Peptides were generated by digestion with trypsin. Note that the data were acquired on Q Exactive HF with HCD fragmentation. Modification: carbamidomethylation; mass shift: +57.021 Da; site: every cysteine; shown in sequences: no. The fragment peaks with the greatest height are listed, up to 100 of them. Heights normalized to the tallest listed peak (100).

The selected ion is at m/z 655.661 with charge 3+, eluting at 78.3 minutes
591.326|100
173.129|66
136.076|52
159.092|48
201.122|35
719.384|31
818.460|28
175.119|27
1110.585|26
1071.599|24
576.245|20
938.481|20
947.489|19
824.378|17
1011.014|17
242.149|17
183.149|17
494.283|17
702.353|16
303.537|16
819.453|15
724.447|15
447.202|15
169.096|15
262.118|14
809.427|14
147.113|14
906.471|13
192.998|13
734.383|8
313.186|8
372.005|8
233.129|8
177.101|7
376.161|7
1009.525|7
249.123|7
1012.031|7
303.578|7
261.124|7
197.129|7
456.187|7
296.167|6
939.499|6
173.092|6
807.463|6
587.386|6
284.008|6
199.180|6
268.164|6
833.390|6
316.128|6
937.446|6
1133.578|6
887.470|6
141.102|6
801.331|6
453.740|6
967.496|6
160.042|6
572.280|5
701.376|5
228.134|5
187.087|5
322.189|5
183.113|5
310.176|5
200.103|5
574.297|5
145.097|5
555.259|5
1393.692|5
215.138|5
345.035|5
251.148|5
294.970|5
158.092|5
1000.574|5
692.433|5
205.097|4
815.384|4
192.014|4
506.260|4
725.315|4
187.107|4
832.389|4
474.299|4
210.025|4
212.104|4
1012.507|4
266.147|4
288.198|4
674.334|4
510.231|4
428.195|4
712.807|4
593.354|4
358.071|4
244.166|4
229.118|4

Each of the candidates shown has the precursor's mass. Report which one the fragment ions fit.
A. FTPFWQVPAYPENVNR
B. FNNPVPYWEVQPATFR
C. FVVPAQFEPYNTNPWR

The answer is B, FNNPVPYWEVQPATFR. Number of matched b and y ions: 2 for A, 13 for B and 2 for C.

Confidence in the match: 0.99
Assigned peaks: {"y1+ +R": 175.119, "y2+ +F": 322.189, "y5+ +PAT": 591.326, "y5++": 296.167, "y6+ +Q": 719.384, "y7+ +V": 818.460, "y8+ +E": 947.489, "y9+ +W": 1133.578, "y11+ +PY": 1393.692, "b2+ +FN": 262.118, "b3+ +N": 376.161, "b5+ +PV": 572.280, "b7+ +PY": 832.389, "y1-NH3+": 158.092, "y5-NH3+": 574.297, "y6-H2O+": 701.376, "y6-NH3+": 702.353, "b4-NH3+": 456.187, "b5-NH3+": 555.259, "b7-NH3+": 815.384, "int. PYW": 447.202, "int. PYWE": 576.245, "imm. Y": 136.076, "imm. W": 159.092}